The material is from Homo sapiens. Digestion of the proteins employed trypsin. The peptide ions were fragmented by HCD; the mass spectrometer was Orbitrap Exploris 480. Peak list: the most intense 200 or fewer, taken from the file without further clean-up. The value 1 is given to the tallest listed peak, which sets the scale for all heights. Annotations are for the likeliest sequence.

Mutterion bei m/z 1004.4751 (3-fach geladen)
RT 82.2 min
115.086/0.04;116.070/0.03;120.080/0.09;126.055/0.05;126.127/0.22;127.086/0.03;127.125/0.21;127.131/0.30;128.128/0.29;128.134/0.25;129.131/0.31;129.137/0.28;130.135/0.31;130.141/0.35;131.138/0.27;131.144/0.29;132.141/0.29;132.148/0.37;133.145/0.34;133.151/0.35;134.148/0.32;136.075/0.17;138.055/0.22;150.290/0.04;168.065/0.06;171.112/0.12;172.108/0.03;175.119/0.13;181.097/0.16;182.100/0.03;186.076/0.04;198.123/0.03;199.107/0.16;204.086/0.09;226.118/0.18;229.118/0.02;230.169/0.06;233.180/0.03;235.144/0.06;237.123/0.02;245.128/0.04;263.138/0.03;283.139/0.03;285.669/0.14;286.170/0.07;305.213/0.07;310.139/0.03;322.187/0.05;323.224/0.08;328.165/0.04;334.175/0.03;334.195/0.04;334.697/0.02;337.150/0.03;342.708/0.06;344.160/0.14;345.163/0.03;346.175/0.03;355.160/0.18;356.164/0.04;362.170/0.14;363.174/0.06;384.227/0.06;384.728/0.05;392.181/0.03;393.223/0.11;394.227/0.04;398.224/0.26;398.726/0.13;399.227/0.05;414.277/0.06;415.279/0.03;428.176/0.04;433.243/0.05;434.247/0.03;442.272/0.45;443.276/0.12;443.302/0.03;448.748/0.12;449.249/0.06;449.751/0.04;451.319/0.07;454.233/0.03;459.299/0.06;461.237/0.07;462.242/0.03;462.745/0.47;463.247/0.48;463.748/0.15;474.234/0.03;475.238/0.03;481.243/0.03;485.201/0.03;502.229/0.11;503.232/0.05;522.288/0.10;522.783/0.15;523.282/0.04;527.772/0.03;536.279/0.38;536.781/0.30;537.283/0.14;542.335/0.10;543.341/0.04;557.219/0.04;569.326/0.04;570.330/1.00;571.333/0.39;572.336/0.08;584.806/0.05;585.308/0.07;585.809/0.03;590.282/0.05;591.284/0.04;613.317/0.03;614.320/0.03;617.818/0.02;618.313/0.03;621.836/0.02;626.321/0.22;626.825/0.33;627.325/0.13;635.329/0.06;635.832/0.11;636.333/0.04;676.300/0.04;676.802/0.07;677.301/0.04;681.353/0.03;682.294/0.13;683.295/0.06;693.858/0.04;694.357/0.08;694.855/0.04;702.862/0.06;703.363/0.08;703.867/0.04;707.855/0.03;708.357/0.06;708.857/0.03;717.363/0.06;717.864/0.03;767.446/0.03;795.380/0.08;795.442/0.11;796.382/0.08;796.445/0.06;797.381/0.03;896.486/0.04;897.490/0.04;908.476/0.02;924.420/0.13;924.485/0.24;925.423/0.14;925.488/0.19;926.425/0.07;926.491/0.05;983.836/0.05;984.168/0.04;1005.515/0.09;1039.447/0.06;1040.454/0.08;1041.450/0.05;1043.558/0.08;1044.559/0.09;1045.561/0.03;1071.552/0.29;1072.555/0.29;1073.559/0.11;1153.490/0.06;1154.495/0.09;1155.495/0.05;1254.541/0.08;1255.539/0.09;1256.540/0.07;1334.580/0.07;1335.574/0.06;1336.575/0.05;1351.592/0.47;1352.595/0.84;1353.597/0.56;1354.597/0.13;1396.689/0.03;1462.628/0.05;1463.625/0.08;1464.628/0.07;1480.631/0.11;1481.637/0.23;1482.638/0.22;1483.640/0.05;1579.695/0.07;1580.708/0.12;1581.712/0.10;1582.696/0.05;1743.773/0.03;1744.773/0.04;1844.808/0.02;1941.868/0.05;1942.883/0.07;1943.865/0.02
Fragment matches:
y1 +R 175.119
y2 +F 322.187
y3 +A 393.223
y5 +C[Carbamidomethyl]E 682.294
y6 +I 795.380
y7 +E 924.420
y8 +D 1039.447
y9 +N 1153.490
y10 +T 1254.541
y11 +P 1351.592
y11++ 676.300
y12 +E 1480.631
y13 +V 1579.695
b1 +[TMTpro]-H 442.272
b2 +Q 570.330
b2++ 285.669
b3++ +P 334.195
b4 +Q 795.442
b4++ 398.224
b5 +E 924.485
b5++ 462.745
b6 +F 1071.552
b6++ 536.279
b7++ +P 584.806
b8++ +T 635.329
y12-H2O 1462.628
b5-NH3++ 454.233
b8-H2O++ 626.321
b9-H2O++ 707.855
a1 414.277
a2 542.335
a4 767.446
a5 896.486
a6 1043.558
internal-PT-CO 171.112
internal-PT-H2O 181.097
internal-QP-CO 198.123
internal-PT 199.107
internal-QP 226.118
internal-VE 229.118
internal-YV-CO 235.144
internal-FP 245.128
internal-YV 263.138
internal-FPT-H2O 328.165
internal-PQE-H2O 337.150
internal-PTY-H2O 344.160
internal-FPT 346.175
internal-PQE 355.160
internal-PTY 362.170
internal-YVE 392.181
internal-PTND 428.176
internal-PTYV 461.237
internal-PQEF 502.229
internal-PTNDE 557.219
internal-PTYVE 590.282
imm. F 120.080
imm. Y 136.075
tag ion 305.213
reporter 126.127
reporter 127.125
reporter 127.131
reporter 128.128
reporter 128.134
reporter 129.131
reporter 129.137
reporter 130.135
reporter 130.141
reporter 131.138
reporter 131.144
reporter 132.141
reporter 132.148
reporter 133.145
reporter 133.151
reporter 134.148
internal-PT-H2O isotope 182.100
b2++ isotope 286.170
b3++ isotope 334.697
internal-PTY-H2O isotope 345.163
internal-PQE isotope 356.164
internal-PTY isotope 363.174
y3 isotope 394.227
b4++ isotope 398.726
b4++ 2nd isotope 399.227
a1 isotope 415.279
b1 isotope 443.276
internal-PTYV isotope 462.242
b5++ isotope 463.247
b5++ 2nd isotope 463.748
internal-PQEF isotope 503.232
b6++ isotope 536.781
b6++ 2nd isotope 537.283
a2 isotope 543.341
b2 isotope 571.333
b2 2nd isotope 572.336
internal-PTYVE isotope 591.284
b8-H2O++ isotope 626.825
b8-H2O++ 2nd isotope 627.325
y5 isotope 683.295
y6 isotope 796.382
b4 isotope 796.445
y6 2nd isotope 797.381
a5 isotope 897.490
y7 isotope 925.423
b5 isotope 925.488
y7 2nd isotope 926.425
b5 2nd isotope 926.491
y8 isotope 1040.454
y8 2nd isotope 1041.450
a6 isotope 1044.559
a6 2nd isotope 1045.561
b6 isotope 1072.555
b6 2nd isotope 1073.559
y10 isotope 1255.539
y10 2nd isotope 1256.540
y12-H2O isotope 1463.625
y12-H2O 2nd isotope 1464.628
y13 isotope 1580.708
y13 2nd isotope 1581.712
Matches:
1. [TMTpro]-HQPQEFPTYVEPTNDEIC[Carbamidomethyl]EAFR | 99%
Chemical formula: C127[13C]7H196N32[15N]2O43S
Explained intensity: 74%
Backbone bonds with an ion: 20 of 21
Order not fixed by the main ion series: C18-E19